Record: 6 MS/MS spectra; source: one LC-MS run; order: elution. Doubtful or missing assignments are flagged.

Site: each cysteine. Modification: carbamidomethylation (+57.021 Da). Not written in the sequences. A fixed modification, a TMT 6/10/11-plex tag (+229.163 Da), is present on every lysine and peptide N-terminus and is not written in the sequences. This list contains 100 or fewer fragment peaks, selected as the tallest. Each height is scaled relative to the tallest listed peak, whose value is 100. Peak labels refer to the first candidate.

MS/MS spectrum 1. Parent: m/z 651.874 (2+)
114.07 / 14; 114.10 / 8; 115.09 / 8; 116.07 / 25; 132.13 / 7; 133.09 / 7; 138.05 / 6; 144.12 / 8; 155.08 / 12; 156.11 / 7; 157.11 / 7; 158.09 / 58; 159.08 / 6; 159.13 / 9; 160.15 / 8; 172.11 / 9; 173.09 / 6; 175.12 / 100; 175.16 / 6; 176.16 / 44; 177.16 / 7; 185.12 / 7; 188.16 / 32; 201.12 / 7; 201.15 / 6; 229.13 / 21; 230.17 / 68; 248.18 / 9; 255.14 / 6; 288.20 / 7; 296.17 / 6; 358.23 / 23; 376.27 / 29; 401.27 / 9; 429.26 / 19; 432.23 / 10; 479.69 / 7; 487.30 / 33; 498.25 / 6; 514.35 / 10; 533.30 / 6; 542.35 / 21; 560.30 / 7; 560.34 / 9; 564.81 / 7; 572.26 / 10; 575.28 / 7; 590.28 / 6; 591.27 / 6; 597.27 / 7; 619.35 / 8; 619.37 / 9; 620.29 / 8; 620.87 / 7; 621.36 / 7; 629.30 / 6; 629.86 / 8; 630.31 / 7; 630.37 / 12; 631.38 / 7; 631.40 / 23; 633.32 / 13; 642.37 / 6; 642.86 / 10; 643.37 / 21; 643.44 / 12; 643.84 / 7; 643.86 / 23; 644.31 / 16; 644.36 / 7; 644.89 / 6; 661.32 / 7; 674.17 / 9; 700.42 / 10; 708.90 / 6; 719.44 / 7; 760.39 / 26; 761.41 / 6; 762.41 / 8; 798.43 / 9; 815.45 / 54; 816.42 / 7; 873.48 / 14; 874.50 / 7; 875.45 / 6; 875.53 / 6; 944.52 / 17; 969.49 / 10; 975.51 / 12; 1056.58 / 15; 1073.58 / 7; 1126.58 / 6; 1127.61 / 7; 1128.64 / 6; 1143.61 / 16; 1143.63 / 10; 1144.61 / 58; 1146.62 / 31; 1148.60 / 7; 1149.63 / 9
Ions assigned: y1-H2O = 157.11 | y1-NH3 = 158.09 | y1 = 175.12 | y2-NH3 = 229.13 | cleaved tag = 230.17 | b1 = 358.23 | a2 = 401.27 | b2 = 429.26 | y4 = 487.30 | a3 = 514.35 | b3 = 542.35 | precursor-H2O++ = 642.37 | precursor-NH3++ = 642.86 | b5 = 700.42 | y7 = 760.39 | b6-NH3 = 798.43 | b6 = 815.45 | y8 = 873.48 | y9 = 944.52 | b8 = 1056.58 | b9 = 1127.61
Candidates, best first: {"QALGTDLQAR via the M+1 peak": 0.99}
Share of listed intensity explained: 39%
Observed mass: 1301.733 Da (M+1 peak)

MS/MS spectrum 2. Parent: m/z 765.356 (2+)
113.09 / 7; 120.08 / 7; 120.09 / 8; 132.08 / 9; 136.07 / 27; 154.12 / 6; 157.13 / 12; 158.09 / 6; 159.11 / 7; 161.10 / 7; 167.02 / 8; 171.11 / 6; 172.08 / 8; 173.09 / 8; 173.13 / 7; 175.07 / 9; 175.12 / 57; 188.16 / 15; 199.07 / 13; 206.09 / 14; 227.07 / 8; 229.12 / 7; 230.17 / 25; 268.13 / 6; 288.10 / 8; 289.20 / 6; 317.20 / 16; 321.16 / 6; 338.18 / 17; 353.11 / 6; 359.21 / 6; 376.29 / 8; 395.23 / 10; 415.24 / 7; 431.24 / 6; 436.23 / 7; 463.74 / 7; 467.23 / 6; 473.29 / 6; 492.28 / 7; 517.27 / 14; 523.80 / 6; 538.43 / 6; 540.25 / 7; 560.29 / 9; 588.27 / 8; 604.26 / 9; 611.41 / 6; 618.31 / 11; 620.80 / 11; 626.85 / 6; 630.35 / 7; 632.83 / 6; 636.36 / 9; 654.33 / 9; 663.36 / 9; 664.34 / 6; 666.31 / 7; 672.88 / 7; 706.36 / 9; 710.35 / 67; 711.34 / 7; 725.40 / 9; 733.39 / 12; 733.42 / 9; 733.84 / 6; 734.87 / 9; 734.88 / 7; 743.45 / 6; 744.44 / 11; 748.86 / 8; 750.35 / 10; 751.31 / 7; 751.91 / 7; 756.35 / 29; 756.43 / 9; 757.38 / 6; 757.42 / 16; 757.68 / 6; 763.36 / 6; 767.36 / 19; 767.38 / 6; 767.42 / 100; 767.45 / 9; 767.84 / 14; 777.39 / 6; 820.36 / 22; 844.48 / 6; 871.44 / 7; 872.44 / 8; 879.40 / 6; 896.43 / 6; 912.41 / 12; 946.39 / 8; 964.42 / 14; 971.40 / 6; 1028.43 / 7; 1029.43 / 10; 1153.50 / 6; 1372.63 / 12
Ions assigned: Imm-Y = 136.07 | y1-NH3 = 158.09 | y1 = 175.12 | cleaved tag = 230.17 | a1 = 289.20 | b1 = 317.20 | y2-NH3 = 321.16 | y2 = 338.18 | y3 = 467.23 | b3 = 618.31 | y6 = 710.35 | precursor-H2O++ = 756.35 | b5 = 820.36 | y8 = 912.41 | b7 = 964.42
Candidates, best first: {"SWDSDSGVEYR": 0.99}
Share of listed intensity explained: 29%
Observed mass: 1528.697 Da

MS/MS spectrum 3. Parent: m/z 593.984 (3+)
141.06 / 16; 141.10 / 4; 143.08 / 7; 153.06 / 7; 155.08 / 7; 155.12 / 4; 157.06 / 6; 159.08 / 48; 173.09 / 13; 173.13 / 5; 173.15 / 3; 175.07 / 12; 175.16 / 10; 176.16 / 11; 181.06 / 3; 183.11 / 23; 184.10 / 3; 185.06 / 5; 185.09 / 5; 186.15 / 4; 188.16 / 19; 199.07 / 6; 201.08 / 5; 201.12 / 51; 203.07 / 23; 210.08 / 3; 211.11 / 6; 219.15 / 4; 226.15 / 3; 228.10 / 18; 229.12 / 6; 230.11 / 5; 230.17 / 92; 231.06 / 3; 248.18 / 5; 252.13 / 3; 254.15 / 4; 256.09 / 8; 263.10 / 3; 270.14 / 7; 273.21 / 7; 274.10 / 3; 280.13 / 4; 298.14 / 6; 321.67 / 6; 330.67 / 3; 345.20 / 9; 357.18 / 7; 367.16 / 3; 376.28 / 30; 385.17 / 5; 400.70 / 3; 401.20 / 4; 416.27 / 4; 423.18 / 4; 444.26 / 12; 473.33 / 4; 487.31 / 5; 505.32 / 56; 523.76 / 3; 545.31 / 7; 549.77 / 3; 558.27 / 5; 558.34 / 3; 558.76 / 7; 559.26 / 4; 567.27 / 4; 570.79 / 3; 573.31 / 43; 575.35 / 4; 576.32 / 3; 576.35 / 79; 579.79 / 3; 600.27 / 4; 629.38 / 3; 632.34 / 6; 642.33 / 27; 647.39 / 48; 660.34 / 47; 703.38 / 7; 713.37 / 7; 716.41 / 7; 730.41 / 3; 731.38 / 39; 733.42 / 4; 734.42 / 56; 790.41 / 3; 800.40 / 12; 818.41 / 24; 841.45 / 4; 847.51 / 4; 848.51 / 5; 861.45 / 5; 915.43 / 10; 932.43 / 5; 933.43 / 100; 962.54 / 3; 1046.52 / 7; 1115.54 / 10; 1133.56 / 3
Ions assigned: nothing assigned
Candidates, best first: unidentified
Observed mass: 1778.930 Da

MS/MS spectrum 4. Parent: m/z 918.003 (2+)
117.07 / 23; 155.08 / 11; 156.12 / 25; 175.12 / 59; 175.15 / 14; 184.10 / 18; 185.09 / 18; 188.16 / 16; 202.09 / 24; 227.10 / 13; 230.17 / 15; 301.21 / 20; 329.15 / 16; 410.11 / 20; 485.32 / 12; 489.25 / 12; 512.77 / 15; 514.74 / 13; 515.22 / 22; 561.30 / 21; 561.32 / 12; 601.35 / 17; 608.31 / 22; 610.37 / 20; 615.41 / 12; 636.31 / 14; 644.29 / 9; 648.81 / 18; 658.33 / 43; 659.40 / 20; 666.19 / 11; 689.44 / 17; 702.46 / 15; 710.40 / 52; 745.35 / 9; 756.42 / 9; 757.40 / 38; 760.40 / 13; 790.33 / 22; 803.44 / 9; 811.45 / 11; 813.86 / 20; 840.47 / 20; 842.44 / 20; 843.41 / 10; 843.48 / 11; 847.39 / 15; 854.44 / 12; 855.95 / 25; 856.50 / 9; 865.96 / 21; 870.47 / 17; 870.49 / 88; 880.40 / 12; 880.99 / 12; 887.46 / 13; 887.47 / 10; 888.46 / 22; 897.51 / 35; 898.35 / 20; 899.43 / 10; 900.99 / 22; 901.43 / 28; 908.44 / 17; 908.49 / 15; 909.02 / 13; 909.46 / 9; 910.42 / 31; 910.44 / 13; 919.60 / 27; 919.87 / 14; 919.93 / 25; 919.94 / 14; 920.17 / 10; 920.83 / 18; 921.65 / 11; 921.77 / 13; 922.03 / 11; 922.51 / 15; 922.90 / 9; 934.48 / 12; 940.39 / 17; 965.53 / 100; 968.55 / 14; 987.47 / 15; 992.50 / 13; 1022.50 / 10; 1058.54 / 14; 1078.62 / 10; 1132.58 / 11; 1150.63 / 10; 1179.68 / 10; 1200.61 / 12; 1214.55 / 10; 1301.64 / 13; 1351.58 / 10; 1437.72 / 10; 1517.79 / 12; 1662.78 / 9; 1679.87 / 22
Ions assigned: cleaved tag = 230.17 | b1 = 301.21 | internal GGDV = 329.15 | b5 = 658.33 | y4 = 710.40 | b6 = 757.40 | b7 = 870.49 | precursor-H2O++ = 909.02 | y7 = 965.53 | y8 = 1078.62 | y13-NH3 = 1517.79
Candidates, best first: {"AQGGDVIPASGNYK": 0.65}
Observed mass: 1833.991 Da

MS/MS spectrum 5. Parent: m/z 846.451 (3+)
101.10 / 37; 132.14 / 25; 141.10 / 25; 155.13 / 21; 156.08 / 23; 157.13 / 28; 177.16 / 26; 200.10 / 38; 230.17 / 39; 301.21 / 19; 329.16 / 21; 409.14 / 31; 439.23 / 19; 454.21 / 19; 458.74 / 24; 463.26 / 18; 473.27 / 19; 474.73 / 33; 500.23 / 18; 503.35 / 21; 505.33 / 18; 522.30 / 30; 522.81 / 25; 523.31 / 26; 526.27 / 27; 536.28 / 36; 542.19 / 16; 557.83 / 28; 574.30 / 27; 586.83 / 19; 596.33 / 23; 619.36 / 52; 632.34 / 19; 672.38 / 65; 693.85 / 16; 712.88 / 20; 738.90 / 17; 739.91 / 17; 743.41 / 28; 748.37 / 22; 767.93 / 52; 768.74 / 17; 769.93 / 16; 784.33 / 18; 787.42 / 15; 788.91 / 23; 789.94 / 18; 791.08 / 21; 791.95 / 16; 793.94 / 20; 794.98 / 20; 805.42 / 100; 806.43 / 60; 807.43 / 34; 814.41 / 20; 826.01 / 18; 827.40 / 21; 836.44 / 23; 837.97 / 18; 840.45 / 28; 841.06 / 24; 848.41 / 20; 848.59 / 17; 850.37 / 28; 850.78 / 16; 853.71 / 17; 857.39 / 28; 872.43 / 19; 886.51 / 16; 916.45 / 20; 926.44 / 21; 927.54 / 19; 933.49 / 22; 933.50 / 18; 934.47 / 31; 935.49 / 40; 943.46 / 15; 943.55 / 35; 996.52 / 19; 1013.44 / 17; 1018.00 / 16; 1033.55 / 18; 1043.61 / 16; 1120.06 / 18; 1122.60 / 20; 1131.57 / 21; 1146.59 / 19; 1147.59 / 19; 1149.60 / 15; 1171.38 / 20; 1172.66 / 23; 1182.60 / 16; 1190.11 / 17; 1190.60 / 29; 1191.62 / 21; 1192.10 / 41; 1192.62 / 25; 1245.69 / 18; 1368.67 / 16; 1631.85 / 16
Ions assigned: nothing assigned
Candidates, best first: no reliable match
Observed mass: 2536.331 Da

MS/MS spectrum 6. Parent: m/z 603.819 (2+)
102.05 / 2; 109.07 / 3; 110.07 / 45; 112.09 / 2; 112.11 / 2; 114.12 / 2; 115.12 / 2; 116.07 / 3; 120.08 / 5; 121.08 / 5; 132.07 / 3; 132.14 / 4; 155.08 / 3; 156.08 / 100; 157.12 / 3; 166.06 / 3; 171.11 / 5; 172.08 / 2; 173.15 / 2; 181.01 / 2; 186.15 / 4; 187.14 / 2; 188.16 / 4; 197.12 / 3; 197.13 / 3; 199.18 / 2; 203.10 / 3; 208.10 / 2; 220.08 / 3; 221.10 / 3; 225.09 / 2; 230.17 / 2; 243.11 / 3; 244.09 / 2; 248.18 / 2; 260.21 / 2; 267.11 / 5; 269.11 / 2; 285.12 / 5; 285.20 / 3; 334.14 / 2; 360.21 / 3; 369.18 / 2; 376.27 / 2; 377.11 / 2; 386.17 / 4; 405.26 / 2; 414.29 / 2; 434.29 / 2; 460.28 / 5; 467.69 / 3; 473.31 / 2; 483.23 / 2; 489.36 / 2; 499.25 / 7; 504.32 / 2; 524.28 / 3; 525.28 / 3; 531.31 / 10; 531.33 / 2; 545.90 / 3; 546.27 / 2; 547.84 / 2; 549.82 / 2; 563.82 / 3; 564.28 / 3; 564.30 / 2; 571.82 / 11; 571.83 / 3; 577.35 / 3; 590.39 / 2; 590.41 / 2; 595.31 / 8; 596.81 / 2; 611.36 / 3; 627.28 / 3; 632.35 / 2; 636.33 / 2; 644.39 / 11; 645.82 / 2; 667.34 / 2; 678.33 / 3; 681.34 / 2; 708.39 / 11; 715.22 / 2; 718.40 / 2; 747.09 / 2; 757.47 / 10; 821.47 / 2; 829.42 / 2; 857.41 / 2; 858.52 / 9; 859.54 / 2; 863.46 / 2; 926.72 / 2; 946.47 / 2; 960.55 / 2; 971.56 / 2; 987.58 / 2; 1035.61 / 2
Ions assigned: Imm-E = 102.05 | Imm-H = 110.07 | Imm-F = 120.08 | y1 = 156.08 | y2-H2O = 267.11 | y2 = 285.12 | y3 = 386.17 | b2-CH4SO = 460.28 | y4 = 499.25 | b2 = 524.28 | b3-CH4SO = 531.31 | precursor-CH4SO++ = 571.82 | b3 = 595.31 | b4-CH4SO = 644.39 | b4 = 708.39 | b5-CH4SO = 757.47 | b5 = 821.47 | b6-CH4SO = 858.52
Candidates, best first: {"M(ox)FAILTEH": 0.98}
Share of listed intensity explained: 55%
Observed mass: 1205.623 Da

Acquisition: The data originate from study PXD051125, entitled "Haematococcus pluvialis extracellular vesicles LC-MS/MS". Sample conditions: organism: Haematococcus pluvialis; material: extracellular vesicles from culture medium; treatment: high light (350 µmol/m2/s) and sodium acetate (45 mM) stress; extract: exosome protein extraction kit, tryptic peptides; method: TMT labelling, HPLC fractionation, LC-MS/MS. Digestion protease: trypsin.